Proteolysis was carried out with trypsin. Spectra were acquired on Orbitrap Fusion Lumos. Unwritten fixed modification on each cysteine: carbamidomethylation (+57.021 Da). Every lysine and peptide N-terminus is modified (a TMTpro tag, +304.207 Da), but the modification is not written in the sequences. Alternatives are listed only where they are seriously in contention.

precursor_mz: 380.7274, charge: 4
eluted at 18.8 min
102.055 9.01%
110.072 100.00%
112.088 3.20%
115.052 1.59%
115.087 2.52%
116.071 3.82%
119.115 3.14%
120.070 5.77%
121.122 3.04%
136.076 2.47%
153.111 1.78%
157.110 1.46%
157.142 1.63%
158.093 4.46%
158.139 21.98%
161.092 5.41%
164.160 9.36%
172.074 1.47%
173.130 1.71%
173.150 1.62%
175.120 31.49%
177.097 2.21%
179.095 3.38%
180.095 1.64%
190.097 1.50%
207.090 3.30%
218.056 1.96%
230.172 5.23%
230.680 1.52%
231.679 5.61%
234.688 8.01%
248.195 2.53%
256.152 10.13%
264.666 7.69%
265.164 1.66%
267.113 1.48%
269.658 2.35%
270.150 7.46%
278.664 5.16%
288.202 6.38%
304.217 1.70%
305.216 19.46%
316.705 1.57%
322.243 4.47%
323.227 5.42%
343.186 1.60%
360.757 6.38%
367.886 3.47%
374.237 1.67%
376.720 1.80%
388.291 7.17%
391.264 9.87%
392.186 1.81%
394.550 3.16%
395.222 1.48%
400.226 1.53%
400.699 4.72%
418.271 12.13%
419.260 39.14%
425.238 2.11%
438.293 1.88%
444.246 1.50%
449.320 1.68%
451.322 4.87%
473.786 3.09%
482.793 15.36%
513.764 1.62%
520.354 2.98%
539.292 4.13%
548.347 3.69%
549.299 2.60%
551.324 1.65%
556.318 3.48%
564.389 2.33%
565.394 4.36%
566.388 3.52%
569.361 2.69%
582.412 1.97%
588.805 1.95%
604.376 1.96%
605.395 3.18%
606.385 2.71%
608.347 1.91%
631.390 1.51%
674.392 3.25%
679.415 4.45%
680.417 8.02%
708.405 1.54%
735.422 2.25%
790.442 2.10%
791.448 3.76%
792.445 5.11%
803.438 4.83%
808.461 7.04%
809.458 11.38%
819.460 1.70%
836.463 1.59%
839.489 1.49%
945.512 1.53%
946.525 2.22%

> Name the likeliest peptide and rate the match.
NHEDKIR, probability 98%

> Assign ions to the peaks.
175.120 is y1 | 288.202 is y2 | 360.757 is y3++ | 418.271 is y4++ | 482.793 is y5++ | 551.324 is y6++ | 367.886 is y6+++ | 419.260 is b1 | 556.318 is b2 | 278.664 is b2++ | 343.186 is b3++ | 400.699 is b4++ | 157.110 is y1-H2O | 158.093 is y1-NH3 | 473.786 is y5-H2O++ | 539.292 is b2-NH3 | 269.658 is b2-H2O++ | 270.150 is b2-NH3++ | 392.186 is b4-NH3++ | 391.264 is a1 | 267.113 is internal HE | 102.055 is E immonium | 110.072 is H immonium | 112.088 is R-NH3 immonium | 305.216 is cleaved tag